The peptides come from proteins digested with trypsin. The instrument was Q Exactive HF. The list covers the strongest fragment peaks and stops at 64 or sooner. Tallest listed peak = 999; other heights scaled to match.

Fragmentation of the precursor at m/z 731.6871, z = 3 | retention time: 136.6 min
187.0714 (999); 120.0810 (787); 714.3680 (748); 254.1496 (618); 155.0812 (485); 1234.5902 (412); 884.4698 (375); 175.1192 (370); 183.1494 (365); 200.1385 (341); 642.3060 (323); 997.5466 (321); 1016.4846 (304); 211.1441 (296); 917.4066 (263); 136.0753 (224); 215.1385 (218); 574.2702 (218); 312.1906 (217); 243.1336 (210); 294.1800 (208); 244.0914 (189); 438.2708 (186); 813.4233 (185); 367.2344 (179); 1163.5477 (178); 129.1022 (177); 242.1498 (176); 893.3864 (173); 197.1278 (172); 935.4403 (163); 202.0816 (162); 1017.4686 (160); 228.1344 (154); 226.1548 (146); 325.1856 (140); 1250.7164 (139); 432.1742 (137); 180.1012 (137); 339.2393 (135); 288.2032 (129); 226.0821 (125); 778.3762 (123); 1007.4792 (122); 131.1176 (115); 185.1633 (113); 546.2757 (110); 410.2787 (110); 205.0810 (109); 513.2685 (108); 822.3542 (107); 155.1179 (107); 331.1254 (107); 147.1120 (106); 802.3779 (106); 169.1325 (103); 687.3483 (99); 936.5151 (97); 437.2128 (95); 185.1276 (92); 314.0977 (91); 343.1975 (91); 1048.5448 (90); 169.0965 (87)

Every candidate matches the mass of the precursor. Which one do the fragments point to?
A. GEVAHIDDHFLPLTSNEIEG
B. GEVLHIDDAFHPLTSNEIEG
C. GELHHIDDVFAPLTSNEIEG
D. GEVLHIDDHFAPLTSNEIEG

Candidate C.

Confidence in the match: 0.99
Fragment matches:
y2: 205.0810
b2: 187.0714
b4: 437.2128
b5: 574.2702
b6: 687.3483
b7: 802.3779
b8: 917.4066
b9: 1016.4846
b10: 1163.5477
b11: 1234.5902
a5: 546.2757
int. PLT-H2O: 294.1800
int. PLT: 312.1906
int. SNE: 331.1254
int. TSNE: 432.1742
int. PLTSN: 513.2685
int. PLTSNE: 642.3060
imm(F): 120.0810